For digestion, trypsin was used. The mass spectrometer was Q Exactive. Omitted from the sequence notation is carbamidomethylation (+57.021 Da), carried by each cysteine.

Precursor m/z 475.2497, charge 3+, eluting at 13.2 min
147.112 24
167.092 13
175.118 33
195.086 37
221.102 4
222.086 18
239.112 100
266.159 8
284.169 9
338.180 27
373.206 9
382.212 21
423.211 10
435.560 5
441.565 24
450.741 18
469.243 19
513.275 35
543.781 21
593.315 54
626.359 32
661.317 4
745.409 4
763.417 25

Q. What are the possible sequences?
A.
#1 THVWHHLTQHK (99%)

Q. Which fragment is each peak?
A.
147.112	y1
284.169	y2
513.275	y4
626.359	y5
763.417	y6
382.212	y6^2
450.741	y7^2
543.781	y8^2
593.315	y9^2
441.565	y10^3
239.112	b2
338.180	b3
661.317	b5
266.159	y2-H2O
745.409	y6-H2O
373.206	y6-H2O^2
221.102	b2-H2O
469.243	precursor-H2O^3
423.211	internal-HVW